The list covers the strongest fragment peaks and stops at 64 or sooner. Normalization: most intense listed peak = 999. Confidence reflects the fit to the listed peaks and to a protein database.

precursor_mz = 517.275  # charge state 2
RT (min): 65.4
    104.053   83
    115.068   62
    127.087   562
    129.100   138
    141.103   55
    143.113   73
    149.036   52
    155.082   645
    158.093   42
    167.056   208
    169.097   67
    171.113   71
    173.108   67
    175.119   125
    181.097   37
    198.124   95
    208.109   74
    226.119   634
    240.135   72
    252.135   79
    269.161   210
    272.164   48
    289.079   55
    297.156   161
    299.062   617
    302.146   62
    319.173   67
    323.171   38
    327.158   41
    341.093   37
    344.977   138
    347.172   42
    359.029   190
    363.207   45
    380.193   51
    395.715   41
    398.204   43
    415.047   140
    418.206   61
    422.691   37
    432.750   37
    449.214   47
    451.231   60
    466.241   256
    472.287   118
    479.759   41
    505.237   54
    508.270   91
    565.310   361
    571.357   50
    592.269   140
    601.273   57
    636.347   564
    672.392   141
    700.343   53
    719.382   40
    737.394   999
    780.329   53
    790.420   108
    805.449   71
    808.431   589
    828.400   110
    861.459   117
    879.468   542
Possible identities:
* GPAATAVFSGR (confidence 99%)
Mods: none
Formula: C45H72N14O14
Backbone bonds with an ion: 8 of 10
Specificity: one end was not made by the enzyme
Annotation:
y1 175.119
y3 319.173
y4 466.241
y5 565.310
y6 636.347
y7 737.394
y8 808.431
y9 879.468
b2 155.082
b3 226.119
b4 297.156
b5 398.204
y1-NH3 158.093
y3-NH3 302.146
y4-NH3 449.214
y7-H2O 719.382
y8-H2O 790.420
y8-H2O++ 395.715
y9-H2O 861.459
y10-H2O++ 479.759
b3-H2O 208.109
b5-H2O 380.193
b6-H2O 451.231
a2 127.087
a3 198.124
a4 269.161
precursor-H2O++ 508.270
internal-PA-CO 141.103
internal-PA 169.097
internal-AV 171.113
internal-PAA 240.135

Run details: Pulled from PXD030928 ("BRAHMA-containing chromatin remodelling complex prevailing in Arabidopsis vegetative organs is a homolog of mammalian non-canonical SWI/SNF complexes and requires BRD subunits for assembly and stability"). Sample source (organism): Arabidopsis thaliana. Sample conditions: strain: Col-0; extract: GFP-Trap immunoprecipitate, on-bead tryptic digest. The digestion used trypsin. Mass spectrometer: Orbitrap Exploris 480.